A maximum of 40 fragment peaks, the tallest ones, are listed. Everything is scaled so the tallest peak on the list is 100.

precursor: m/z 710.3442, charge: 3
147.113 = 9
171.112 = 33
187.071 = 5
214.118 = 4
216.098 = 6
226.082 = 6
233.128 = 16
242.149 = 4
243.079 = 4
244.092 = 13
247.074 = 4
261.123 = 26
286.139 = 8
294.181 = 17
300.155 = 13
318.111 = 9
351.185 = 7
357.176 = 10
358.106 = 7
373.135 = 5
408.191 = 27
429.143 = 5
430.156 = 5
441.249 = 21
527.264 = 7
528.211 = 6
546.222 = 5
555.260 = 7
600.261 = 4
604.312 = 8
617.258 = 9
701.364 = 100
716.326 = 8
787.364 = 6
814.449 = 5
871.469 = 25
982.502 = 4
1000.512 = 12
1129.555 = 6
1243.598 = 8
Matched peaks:
* 147.11 = y1+ +K
* 294.18 = y2+ +F
* 441.25 = y3+ +F
* 604.31 = y4+ +Y
* 701.36 = y5+ +P
* 351.19 = y5++
* 814.45 = y6+ +I
* 871.47 = y7+ +G
* 1000.51 = y8+ +E
* 1129.56 = y9+ +E
* 1243.60 = y10+ +N
* 171.11 = b2+ +GL
* 300.16 = b3+ +E
* 546.22 = b5+ +MD
* 617.26 = b6+ +A
* 716.33 = b7+ +V
* 787.36 = b8+ +A
* 982.50 = y8-H2O+
* 528.21 = b5-H2O+
* 187.07 = internal DA
* 214.12 = internal VN
* 216.10 = internal NE-CO
* 226.08 = internal NE-H2O
* 233.13 = internal PY-CO
* 242.15 = internal AVA
* 244.09 = internal NE
* 247.07 = internal MD
* 261.12 = internal PY
* 286.14 = internal DAV
* 318.11 = internal MDA
* 357.18 = internal DAVA
* 373.14 = internal NEE
* 408.19 = internal PYF
* 430.16 = internal NEEG
* 555.26 = internal PYFF
Candidates, best first: {"GLEMDAVAVNEEGIPYFFK": "confident"}
Modified residues: none; Elemental formula: C98H145N21O30S; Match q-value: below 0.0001; Residues the ladder does not order: G1-L2, M4-D5

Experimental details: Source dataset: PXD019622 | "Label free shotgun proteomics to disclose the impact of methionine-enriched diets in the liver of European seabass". The analysed material came from Dicentrarchus labrax. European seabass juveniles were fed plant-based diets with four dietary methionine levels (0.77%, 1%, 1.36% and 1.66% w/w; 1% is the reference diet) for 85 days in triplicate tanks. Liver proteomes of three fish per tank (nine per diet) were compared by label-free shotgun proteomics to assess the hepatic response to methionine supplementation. Experimental condition: material: liver; time: 85 days of feeding. Digestion protease: trypsin. Instrument | Q Exactive.